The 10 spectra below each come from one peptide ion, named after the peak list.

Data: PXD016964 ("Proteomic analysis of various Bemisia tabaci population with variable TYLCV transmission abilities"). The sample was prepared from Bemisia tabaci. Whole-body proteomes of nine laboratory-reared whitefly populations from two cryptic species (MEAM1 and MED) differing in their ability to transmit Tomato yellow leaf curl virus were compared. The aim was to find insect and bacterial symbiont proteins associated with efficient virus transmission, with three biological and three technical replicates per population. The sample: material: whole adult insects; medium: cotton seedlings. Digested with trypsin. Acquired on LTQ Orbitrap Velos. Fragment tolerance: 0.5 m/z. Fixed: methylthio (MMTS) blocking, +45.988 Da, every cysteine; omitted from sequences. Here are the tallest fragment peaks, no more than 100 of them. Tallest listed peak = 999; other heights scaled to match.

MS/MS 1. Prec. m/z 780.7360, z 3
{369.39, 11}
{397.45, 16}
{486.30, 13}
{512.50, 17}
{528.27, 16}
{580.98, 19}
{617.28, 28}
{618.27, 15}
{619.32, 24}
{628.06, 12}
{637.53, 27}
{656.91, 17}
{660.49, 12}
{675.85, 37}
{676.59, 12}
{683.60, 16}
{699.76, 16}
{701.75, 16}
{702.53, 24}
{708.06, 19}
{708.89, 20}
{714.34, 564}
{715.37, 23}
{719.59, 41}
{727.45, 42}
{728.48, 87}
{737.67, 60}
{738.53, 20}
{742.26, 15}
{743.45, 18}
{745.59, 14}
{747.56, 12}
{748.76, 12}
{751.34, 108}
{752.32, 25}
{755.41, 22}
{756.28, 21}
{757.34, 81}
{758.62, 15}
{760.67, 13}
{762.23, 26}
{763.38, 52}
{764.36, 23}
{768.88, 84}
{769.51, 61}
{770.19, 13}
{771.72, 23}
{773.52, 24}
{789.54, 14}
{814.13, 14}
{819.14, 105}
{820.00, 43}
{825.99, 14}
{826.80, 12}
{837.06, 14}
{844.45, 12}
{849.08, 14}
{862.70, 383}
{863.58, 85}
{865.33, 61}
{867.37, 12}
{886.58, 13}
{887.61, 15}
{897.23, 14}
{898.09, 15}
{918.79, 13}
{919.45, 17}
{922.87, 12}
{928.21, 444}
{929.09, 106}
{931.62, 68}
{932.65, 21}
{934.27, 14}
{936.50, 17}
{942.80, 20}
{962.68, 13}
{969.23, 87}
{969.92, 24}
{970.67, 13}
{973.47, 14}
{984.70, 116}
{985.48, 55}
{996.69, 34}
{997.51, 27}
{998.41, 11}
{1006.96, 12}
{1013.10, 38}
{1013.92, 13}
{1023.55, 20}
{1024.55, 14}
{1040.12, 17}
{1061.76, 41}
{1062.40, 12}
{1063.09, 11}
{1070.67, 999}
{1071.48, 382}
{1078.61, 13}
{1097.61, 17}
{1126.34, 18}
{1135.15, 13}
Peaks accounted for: 773.52 = y7, 1023.55 = y9 +HI, 637.53 = y11++ +LH, 737.67 = y13++ +AE, 819.14 = y14++ +Y, 862.70 = y15++ +S, 928.21 = y16++ +M, 984.70 = y17++ +L, 1013.10 = y18++ +G, 1070.67 = y19++ +N[+0.9840], 714.34 = y19+++, 757.34 = y20+++ +E, 617.28 = b6, 755.41 = y7-H2O, 618.27 = b6 isotope, 1024.55 = y9 isotope
Sequences that fit:
#1 AEN[+0.9840]GLMSYAELHHILLTLGEK, confident, 98%
Formula: C104H166N26O33S
Theoretical neutral mass: 2339.1831 Da
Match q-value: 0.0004
Species: Bemisia tabaci
Order not shown by the fragments: A9-E10, L11-H12, H13-I14, L15-K21

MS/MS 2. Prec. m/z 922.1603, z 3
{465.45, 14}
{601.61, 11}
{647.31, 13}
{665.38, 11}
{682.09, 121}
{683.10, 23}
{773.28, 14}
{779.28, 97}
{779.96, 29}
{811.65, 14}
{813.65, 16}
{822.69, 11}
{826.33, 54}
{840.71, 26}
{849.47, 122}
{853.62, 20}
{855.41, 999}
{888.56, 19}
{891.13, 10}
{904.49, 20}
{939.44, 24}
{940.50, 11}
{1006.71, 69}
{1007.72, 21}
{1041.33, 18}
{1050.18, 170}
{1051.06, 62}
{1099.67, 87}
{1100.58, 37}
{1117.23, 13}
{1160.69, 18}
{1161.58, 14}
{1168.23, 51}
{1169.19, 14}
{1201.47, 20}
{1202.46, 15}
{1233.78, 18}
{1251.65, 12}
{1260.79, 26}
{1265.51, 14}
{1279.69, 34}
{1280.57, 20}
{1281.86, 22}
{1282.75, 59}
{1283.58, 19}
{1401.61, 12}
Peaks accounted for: 939.44 = y9, 682.09 = y13++, 1006.71 = y19++, 1050.18 = y20++ +S, 1099.67 = y21++ +V, 1168.23 = y22++ +H, 779.28 = y22+++, 855.41 = y24+++ +PM, 849.47 = b8, 1260.79 = b24++, 853.62 = b16-H2O++, 940.50 = y9 isotope
Sequences that fit:
#1 TVPMHVSPRPTPTPPQTPNANVLSPK at M+1, fairly confident, 90%
Formula: C122H199N35O36S
Theoretical neutral mass: 2762.4538 Da
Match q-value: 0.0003
Species: Bemisia tabaci
Order not shown by the fragments: T1-V2, P3-M4, R9-T13, P14-T17, P18-S24, P25-K26

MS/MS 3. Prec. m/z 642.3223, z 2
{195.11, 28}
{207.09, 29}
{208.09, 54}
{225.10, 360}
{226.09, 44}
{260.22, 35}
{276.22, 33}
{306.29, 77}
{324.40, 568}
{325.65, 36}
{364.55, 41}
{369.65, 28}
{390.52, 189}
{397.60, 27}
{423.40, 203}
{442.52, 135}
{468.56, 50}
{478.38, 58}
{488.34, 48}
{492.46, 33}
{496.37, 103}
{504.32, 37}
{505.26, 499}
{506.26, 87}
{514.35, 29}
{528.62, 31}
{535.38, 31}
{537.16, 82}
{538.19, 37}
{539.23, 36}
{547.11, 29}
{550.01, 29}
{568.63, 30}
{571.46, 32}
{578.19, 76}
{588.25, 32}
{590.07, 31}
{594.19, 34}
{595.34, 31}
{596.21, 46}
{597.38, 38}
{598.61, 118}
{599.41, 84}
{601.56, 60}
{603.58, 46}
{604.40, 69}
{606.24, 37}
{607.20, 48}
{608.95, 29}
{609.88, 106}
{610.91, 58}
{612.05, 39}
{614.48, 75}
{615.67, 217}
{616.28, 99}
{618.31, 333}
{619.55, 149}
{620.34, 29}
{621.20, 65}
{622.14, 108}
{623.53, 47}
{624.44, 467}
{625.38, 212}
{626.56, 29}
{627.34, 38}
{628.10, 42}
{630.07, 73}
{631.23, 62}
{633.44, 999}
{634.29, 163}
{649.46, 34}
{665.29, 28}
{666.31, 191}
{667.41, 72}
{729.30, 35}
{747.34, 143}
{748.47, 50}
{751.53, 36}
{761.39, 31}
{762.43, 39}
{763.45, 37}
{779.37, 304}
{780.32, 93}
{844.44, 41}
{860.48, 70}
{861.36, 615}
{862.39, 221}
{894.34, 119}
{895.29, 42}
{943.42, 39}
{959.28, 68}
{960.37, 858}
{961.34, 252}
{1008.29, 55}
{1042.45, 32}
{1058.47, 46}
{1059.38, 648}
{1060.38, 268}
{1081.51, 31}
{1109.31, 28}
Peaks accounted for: 276.22 = y2 +TR, 505.26 = y4 +N[+0.9840]N, 618.31 = y5 +L, 747.34 = y6 +E, 861.36 = y7 +N, 960.37 = y8 +V, 1059.38 = y9 +V, 225.10 = b2 +SH, 423.40 = b4 +VV, 537.16 = b5 +N, 666.31 = b6 +E, 779.37 = b7 +L, 894.34 = b8 +N[+0.9840], 729.30 = y6-H2O, 943.42 = y8-NH3, 207.09 = b2-H2O, 761.39 = b7-H2O, 762.43 = b7-NH3, 1081.51 = a10, 633.44 = precursor-H2O++, 506.26 = y4 isotope, 538.19 = b5 isotope, 667.41 = b6 isotope, 748.47 = y6 isotope, 780.32 = b7 isotope, 862.39 = y7 isotope, 895.29 = b8 isotope, 961.34 = y8 isotope, 1060.38 = y9 isotope
Sequences that fit:
#1 SHVVNELN[+0.9840]NTR, confident, 98%
Formula: C52H86N18O20
Theoretical neutral mass: 1282.6266 Da
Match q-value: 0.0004
Species: Bemisia tabaci
Order not shown by the fragments: S1-H2, T10-R11

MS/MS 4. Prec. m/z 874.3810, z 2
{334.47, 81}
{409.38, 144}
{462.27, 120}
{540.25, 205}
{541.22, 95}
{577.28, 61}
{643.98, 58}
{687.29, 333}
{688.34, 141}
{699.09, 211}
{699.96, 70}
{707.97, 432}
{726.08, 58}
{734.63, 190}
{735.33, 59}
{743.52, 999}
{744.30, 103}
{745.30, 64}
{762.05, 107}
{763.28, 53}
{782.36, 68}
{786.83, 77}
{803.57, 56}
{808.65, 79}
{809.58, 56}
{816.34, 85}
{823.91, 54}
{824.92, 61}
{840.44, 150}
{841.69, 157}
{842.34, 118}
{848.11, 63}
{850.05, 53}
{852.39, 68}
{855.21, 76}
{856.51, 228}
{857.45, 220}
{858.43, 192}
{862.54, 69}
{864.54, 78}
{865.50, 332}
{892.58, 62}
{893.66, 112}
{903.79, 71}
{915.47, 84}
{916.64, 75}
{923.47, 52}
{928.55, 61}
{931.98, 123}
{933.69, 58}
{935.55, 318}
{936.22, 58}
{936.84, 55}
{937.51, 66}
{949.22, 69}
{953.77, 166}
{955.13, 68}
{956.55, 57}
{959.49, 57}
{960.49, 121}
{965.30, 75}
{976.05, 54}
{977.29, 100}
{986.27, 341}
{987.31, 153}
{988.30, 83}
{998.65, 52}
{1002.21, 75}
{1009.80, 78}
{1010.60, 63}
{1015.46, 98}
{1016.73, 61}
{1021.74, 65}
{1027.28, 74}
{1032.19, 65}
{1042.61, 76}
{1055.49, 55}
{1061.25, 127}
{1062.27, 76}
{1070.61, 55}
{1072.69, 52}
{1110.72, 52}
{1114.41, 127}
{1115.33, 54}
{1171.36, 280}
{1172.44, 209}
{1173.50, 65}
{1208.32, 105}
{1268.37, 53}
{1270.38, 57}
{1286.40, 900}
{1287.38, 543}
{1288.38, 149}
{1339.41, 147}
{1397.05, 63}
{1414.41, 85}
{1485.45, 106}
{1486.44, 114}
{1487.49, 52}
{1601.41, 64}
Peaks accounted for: 540.25 = y4, 687.29 = y5 +F, 816.34 = y6 +E, 986.27 = y8 +LG, 1114.41 = y9 +Q, 1171.36 = y10 +G, 1286.40 = y11 +N[+0.9840], 1414.41 = y12 +Q, 707.97 = y12++, 1485.45 = y13 +A, 743.52 = y13++, 462.27 = b4, 762.05 = b7 +N[+0.9840]GQ, 1061.25 = b10 +LGE, 1208.32 = b11 +F, 1339.41 = b12 +M, 1486.44 = b13 +F, 1601.41 = b14 +D, 855.21 = y7-H2O, 1268.37 = y11-H2O, 865.50 = precursor-H2O++, 541.22 = y4 isotope, 688.34 = y5 isotope, 987.31 = y8 isotope, 1062.27 = b10 isotope, 1115.33 = y9 isotope, 1172.44 = y10 isotope, 1287.38 = y11 isotope, 1487.49 = b13 isotope
Sequences that fit:
#1 MMAQN[+0.9840]GQLGEFMFDK, fairly confident, 95%
Formula: C75H114N18O24S3
Theoretical neutral mass: 1746.7416 Da
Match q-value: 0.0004
Order not shown by the fragments: L8-G9

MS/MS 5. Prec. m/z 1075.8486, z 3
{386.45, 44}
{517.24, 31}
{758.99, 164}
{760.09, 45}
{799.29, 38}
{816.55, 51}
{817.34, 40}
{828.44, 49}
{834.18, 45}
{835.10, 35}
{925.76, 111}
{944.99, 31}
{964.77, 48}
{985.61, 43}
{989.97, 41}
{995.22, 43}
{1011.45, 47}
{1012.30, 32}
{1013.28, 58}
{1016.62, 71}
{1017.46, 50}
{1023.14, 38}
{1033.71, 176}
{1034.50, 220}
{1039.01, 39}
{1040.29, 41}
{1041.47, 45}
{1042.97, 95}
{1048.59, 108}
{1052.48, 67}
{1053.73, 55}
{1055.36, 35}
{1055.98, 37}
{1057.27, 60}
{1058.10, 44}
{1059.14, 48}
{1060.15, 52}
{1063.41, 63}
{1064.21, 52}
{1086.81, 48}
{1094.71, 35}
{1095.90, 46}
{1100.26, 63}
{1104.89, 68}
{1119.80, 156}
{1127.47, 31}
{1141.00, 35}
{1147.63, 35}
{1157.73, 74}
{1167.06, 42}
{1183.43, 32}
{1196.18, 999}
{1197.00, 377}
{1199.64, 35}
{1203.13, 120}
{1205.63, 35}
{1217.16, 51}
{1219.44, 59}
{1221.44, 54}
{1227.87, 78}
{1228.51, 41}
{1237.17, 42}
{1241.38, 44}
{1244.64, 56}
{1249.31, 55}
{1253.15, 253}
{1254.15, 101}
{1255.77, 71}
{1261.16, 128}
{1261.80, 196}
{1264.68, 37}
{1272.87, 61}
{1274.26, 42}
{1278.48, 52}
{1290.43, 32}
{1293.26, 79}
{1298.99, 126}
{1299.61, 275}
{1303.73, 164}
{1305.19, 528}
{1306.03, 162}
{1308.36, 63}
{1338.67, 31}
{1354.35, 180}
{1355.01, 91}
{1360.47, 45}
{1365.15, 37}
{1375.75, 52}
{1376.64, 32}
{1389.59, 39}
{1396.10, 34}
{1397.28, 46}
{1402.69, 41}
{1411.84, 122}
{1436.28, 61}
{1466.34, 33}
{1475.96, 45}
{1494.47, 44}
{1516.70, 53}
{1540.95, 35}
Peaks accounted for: 1516.70 = y14, 758.99 = y14++, 925.76 = y17++ +FAD, 989.97 = y18++ +E, 1033.71 = y19++ +S, 1147.63 = y21++ +EV, 1196.18 = y22++ +P, 1253.15 = y23++ +N, 1303.73 = y24++ +T, 1354.35 = y25++ +T, 1411.84 = y26++ +D, 834.18 = b8, 1355.01 = b25++, 1228.51 = b12-H2O
Sequences that fit:
#1 SADEDTTNPEVSEFADPALRDTALYQAIGK at M+1, confident, 99%
Formula: C138H214N36O53
Theoretical neutral mass: 3223.5157 Da
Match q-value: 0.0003
Species: Bemisia tabaci
Order not shown by the fragments: S1-E4, E10-V11, F14-D16, P17-Y25, Q26-K30

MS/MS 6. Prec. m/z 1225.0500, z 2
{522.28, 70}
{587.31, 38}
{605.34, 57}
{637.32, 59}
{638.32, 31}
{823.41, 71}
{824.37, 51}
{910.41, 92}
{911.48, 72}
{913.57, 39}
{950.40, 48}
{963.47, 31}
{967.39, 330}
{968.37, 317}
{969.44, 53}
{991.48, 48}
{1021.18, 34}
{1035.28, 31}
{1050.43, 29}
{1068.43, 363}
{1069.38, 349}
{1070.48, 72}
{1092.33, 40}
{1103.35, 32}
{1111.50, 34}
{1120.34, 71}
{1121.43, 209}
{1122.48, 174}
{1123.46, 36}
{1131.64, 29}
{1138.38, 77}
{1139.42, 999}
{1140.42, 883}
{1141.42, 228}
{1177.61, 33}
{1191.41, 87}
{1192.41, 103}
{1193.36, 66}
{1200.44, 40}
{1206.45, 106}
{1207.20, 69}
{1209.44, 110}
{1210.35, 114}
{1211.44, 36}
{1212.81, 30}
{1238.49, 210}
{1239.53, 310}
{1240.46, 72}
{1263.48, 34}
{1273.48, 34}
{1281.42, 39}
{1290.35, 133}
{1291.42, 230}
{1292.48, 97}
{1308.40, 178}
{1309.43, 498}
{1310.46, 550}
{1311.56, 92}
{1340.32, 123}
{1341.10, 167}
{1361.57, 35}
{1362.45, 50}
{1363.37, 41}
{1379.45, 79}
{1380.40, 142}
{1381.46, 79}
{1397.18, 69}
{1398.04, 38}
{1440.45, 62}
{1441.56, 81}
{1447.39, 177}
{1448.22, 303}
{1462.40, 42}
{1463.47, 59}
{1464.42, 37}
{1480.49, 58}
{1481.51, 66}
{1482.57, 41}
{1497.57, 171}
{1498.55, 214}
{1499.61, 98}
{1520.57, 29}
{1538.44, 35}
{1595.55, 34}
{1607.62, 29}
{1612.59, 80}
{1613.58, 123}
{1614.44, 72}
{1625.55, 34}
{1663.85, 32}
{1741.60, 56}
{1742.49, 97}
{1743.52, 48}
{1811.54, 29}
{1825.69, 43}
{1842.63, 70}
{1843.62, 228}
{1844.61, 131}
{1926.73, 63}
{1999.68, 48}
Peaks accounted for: 522.28 = y4, 637.32 = y5 +D, 823.41 = y6 +W, 910.41 = y7 +S, 967.39 = y8 +G, 1068.43 = y9 +T, 1139.42 = y10 +A, 1238.49 = y11 +V, 1309.43 = y12 +A, 1497.57 = y14 +GM, 1612.59 = y15 +D, 1741.60 = y16 +E, 1842.63 = y17 +T, 1138.38 = b11, 1209.44 = b12 +A, 1308.40 = b13 +V, 1379.45 = b14 +A, 1480.49 = b15 +T, 1050.43 = y9-H2O, 1121.43 = y10-H2O, 1595.55 = y15-NH3, 1825.69 = y17-NH3, 587.31 = b6-H2O, 1120.34 = b11-H2O, 1191.41 = b12-H2O, 1290.35 = b13-H2O, 1361.57 = b14-H2O, 1291.42 = b13-NH3 or y12-H2O, 638.32 = y5 isotope, 1122.48 = y10-H2O isotope, 1140.42 = y10 isotope, 1481.51 = b15 isotope
Sequences that fit:
#1 VSCLGVTEDGMAVATGSWDSFLR at M+2, confident, 99%
Formula: C104H163N27O35S3
Theoretical neutral mass: 2446.0967 Da
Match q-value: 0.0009
Species: Bemisia tabaci
Order not shown by the fragments: V1-V6, G10-M11, S20-R23

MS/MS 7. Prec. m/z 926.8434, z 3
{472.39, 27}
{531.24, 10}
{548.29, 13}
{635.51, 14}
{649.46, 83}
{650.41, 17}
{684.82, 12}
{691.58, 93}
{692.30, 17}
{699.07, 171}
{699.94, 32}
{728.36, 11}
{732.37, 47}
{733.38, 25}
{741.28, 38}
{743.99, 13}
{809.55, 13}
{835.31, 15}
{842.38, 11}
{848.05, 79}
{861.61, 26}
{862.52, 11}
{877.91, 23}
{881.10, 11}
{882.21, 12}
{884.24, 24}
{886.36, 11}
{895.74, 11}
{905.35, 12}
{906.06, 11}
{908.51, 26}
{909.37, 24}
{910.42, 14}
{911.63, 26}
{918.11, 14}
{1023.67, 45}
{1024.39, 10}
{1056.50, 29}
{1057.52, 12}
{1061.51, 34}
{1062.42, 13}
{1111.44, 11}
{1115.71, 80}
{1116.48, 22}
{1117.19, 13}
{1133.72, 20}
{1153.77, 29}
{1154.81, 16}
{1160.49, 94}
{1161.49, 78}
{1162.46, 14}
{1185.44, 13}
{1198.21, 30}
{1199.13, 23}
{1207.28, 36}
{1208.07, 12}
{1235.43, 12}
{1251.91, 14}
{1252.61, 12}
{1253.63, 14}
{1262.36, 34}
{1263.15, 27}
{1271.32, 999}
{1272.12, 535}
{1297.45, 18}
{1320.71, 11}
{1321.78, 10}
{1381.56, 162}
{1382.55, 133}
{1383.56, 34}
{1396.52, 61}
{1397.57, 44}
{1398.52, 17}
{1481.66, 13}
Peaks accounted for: 732.37 = y6, 1056.50 = y9 +KPV, 1381.56 = y12 +PVE, 691.58 = y12++, 1115.71 = y19++, 1271.32 = y22++ +PVD, 1061.51 = b9, 1160.49 = b10 +V, 649.46 = b11++ +H, 1396.52 = b12 +V, 699.07 = b12++, 861.61 = b15++ +PVE, 1023.67 = b18++ +KPV, 1153.77 = b20++ +PY, 733.38 = y6 isotope, 1057.52 = y9 isotope, 1062.42 = b9 isotope, 1161.49 = b10 isotope, 1382.55 = y12 isotope, 1397.57 = b12 isotope
Sequences that fit:
#1 HVPVDRPYPVHVPVEKPVPYPVEK at M+1, confident, 99%
Formula: C132H201N33O33
Theoretical neutral mass: 2776.5065 Da
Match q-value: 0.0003
Species: Bemisia tabaci
Order not shown by the fragments: H1-V2, P3-D5, R6-P9, P13-E15, K16-V18, P19-Y20, P21-K24

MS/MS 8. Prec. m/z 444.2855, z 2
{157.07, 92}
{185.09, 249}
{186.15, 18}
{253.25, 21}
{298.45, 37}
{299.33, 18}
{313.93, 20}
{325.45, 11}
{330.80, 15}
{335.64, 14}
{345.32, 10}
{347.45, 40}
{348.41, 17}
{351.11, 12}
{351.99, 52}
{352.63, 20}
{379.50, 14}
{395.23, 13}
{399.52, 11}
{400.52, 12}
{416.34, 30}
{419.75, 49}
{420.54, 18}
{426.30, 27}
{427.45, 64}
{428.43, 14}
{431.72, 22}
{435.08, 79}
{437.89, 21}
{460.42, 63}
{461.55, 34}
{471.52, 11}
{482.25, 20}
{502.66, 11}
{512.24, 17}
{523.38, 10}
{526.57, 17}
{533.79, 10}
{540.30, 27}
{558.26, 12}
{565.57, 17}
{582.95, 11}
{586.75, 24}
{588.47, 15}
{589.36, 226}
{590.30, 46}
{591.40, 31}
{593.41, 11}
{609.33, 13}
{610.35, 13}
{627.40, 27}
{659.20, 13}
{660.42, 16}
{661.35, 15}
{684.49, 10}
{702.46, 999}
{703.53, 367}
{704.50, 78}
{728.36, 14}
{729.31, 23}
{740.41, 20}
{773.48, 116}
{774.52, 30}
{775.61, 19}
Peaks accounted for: 460.42 = y4, 589.36 = y5 +E, 702.46 = y6 +L, 351.99 = y6++, 773.48 = y7 +A, 185.09 = b2 +LA, 427.45 = b4 +LE, 540.30 = b5 +I, 627.40 = b6 +S, 157.07 = a2, 428.43 = b4 isotope, 590.30 = y5 isotope, 703.53 = y6 isotope, 774.52 = y7 isotope
Sequences that fit:
#1 LALEISLK at M+1, fairly confident, 95%
Formula: C41H75N9O12
Theoretical neutral mass: 885.5535 Da
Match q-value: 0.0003
Order not shown by the fragments: L7-K8

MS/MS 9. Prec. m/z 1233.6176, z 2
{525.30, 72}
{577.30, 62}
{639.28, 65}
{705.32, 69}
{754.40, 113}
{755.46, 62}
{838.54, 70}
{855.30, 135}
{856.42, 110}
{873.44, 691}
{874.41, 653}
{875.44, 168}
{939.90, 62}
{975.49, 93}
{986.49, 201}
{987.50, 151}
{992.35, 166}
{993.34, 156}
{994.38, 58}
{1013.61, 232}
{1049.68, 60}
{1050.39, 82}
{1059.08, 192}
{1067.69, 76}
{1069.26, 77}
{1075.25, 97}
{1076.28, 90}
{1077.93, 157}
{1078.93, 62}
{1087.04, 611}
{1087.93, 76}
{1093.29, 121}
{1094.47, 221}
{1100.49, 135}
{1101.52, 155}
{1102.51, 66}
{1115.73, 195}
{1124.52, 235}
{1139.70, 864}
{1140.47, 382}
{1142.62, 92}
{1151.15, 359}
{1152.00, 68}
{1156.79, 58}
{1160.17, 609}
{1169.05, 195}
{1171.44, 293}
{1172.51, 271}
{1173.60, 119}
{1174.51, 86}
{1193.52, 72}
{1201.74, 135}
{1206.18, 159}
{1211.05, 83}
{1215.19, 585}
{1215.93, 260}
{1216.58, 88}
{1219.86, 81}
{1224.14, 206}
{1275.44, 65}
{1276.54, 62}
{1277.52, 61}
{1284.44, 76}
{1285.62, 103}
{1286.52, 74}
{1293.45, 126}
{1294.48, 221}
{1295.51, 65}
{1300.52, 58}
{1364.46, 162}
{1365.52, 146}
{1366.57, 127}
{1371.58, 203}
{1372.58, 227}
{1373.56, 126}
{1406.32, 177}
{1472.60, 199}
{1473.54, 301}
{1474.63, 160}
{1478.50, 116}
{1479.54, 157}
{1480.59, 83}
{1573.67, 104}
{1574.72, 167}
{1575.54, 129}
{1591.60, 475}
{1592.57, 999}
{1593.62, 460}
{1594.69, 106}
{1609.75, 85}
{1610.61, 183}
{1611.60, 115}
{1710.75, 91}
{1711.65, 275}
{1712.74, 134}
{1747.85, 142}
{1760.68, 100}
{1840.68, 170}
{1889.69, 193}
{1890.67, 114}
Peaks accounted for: 705.32 = y6, 873.44 = y8 +PA, 986.49 = y9 +L, 1101.52 = y10 +N[+0.9840], 1285.62 = y12 +LA, 1372.58 = y13 +S, 1473.54 = y14 +T, 1610.61 = y15 +H, 1711.65 = y16 +T, 1840.68 = y17 +E, 1013.61 = y19++ +GK, 1087.04 = y20++ +F, 754.40 = b6, 855.30 = b7 +T, 992.35 = b8 +H, 1093.29 = b9 +T, 1293.45 = b11 +SL, 1364.46 = b12 +A, 1479.54 = b13 +N[+0.9840], 1592.57 = b14 +L, 1760.68 = b16 +PA, 1889.69 = b17 +E, 1059.08 = b19++ +QV, 1160.17 = b21++ +MA, 1075.25 = b9-H2O, 1275.44 = b11-H2O, 1574.72 = b14-H2O, 1224.14 = precursor-H2O++, 755.46 = b6 isotope, 987.50 = y9 isotope, 1102.51 = y10 isotope, 1286.52 = y12 isotope, 1365.52 = b12 isotope, 1373.56 = y13 isotope, 1474.63 = y14 isotope, 1480.59 = b13 isotope, 1575.54 = b14-H2O isotope, 1593.62 = b14 isotope, 1611.60 = y15 isotope, 1712.74 = y16 isotope, 1890.67 = b17 isotope
Sequences that fit:
#1 YEFGKETHTSLAN[+0.9840]LPAEQVMAK at M+1, fairly confident, 85%
#2 YEFGKETHTSLANLPAEQ[+0.9840]VMAK at M+1, doubtful, 5%
Formula: C109H169N27O36S
Theoretical neutral mass: 2464.1944 Da
Species: Bemisia tabaci
Order not shown by the fragments: Y1-E2, G4-K5, P15-A16, Q18-V19, M20-A21

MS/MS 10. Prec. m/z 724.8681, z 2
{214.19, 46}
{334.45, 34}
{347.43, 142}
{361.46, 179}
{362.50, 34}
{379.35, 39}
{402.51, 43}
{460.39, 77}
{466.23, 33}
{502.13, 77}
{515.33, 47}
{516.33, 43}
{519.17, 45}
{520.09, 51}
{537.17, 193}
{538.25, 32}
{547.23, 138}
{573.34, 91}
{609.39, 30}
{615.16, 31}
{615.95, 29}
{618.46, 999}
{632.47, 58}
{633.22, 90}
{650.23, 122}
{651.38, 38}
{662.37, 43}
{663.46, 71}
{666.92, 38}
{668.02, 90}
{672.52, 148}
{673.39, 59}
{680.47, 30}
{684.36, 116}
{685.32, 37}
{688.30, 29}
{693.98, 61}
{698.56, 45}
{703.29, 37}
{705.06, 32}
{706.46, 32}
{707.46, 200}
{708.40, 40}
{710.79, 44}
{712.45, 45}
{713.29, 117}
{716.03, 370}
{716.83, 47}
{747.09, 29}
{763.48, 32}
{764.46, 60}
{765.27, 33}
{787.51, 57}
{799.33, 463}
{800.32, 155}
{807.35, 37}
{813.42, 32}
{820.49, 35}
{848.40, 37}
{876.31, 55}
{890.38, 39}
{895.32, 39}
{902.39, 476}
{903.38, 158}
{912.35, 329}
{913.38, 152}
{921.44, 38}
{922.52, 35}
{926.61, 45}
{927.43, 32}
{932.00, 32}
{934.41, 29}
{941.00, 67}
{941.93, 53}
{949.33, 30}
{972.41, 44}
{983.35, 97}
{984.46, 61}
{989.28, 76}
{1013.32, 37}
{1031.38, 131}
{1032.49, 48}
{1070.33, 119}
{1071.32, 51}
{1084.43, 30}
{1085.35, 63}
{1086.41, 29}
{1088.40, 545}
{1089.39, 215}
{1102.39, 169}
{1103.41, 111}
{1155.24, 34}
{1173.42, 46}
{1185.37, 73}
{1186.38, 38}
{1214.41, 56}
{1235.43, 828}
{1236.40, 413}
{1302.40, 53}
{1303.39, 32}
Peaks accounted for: 460.39 = y4, 573.34 = y5 +L, 672.52 = y6 +V, 787.51 = y7 +D, 902.39 = y8 +N[+0.9840], 1031.38 = y9 +E, 1088.40 = y10 +G, 1235.43 = y11 +F, 618.46 = y11++, 668.02 = y12++ +V, 547.23 = b5, 876.31 = b8 +N[+0.9840]DV, 989.28 = b9 +L, 1102.39 = b10 +I, 1173.42 = b11 +A, 1302.40 = b12 +E, 1070.33 = y10-H2O, 972.41 = b9-NH3, 1084.43 = b10-H2O, 1085.35 = b10-NH3, 519.17 = a5, 716.03 = precursor-H2O++, 673.39 = y6 isotope, 903.38 = y8 isotope, 1032.49 = y9 isotope, 1071.32 = y10-H2O isotope, 1086.41 = b10-NH3 isotope, 1089.39 = y10 isotope, 1103.41 = b10 isotope, 1236.40 = y11 isotope, 1303.39 = b12 isotope
Sequences that fit:
#1 NVFGEN[+0.9840]DVLIAEK, confident, 99%
Formula: C64H101N15O23
Theoretical neutral mass: 1447.7195 Da
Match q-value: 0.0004
Species: Bemisia tabaci
Order not shown by the fragments: none